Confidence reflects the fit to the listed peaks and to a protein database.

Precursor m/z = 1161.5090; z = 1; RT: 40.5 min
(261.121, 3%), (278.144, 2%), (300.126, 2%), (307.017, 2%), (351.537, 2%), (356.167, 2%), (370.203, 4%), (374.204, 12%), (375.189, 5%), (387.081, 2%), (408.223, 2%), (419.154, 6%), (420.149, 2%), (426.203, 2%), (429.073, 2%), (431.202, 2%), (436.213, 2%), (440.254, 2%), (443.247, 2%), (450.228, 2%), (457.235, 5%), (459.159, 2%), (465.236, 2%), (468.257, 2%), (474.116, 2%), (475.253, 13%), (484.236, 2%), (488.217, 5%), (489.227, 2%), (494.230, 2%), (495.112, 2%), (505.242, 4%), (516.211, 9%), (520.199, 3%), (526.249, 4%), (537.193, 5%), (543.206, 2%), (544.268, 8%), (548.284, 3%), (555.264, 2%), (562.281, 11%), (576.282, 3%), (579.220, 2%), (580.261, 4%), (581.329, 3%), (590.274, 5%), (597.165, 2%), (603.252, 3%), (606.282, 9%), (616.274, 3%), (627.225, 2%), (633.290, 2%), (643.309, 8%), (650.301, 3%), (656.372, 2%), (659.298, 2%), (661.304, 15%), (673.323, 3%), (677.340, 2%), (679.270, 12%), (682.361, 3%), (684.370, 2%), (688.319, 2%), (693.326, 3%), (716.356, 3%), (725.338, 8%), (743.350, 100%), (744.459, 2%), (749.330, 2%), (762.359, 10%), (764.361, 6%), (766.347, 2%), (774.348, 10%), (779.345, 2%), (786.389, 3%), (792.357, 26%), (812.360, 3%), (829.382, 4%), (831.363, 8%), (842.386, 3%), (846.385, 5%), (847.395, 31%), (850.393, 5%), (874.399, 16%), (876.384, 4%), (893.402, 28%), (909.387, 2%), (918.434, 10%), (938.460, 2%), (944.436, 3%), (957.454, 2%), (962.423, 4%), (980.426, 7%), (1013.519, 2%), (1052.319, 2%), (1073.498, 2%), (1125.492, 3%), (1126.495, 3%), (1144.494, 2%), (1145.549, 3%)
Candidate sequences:
1. DTAMPYLTSY (99%)
Formula: C52H76N10O18S
Intensity explained: 49%
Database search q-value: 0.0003
From protein: YTH domain-containing family protein 2 (YTHDF2, Q9Y5A9)
Location: 80-89
Organism: Homo sapiens
Precursor neutral mass: 1160.502 Da
Residues whose order the peaks leave open: D1-A3
Explained peaks: {"743.350": "y(6)", "893.402": "b(8)", "792.357": "b(7)", "874.399": "y(7)", "475.253": "int(PYLT)", "374.204": "int(PYL)", "679.270": "b(6)", "562.281": "int(PYLTS)", "774.348": "b(7)-H2O", "516.211": "b(5)", "725.338": "y(6)-H2O", "980.426": "b(9)", "764.361": "a(7)", "419.154": "b(4)", "488.217": "a(5)", "505.242": "int(MPYL)", "962.423": "b(9)-H2O", "465.236": "y(4)-H2O", "489.227": "a(5) M+1", "1144.494": "precursor-NH3"}

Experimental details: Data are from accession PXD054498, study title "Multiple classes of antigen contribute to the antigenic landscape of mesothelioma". Sample organism: Homo sapiens. Recorded for this sample: material: pleural effusion cells; clinical group: epithelioid malignant pleural mesothelioma; extract: HLA class I peptides (W6/32 immunoprecipitation). No protease digestion was performed before the peptides were measured. The spectra were recorded on Bruker Daltonics timsTOF series.